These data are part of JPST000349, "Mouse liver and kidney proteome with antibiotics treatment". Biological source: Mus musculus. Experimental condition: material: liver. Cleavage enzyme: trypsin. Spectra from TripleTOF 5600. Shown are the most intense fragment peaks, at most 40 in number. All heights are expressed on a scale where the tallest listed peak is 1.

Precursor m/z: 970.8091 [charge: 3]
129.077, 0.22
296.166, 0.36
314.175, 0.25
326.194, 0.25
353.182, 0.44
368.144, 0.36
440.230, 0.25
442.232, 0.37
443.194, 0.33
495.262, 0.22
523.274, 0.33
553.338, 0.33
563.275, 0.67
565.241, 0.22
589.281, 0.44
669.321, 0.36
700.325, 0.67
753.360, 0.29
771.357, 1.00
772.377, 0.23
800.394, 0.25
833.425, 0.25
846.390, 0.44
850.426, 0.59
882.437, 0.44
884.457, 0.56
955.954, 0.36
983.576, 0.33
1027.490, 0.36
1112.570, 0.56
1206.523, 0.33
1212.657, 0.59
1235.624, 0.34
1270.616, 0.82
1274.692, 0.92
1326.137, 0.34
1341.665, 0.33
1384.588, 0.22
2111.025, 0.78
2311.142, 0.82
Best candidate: ELQAGTSLSLFGDSYETQVIAHGQGSSK
Match confidence: 90%
Runners-up: -
Modified residues: none
Molecular formula: C125H196N34O46
Theoretical neutral mass: 2909.4043 Da
Precursor error: +0.4 ppm
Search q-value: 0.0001
Protein: 3-hydroxyanthranilate 3,4-dioxygenase (Haao, Q78JT3)
Position in protein: 193-220
Precursor neutral mass: 2909.405 Da
Residues the ladder does not order: E1-Q3, G5-T6, S7-L8, S9-L10, F11-Y15, E16-V19, I20-A21, G23-K28
Interpreted peaks:
ion	m/z
b3-18	353.182
b4	442.232
y6	563.275
b7-18	669.321
y7	700.325
y8-18	753.360
y9	884.457
y18(2+)	955.954
y25(2+)	1270.616
y26-17(2+)	1326.137
y13	1341.665
y20	2111.025
y22	2311.142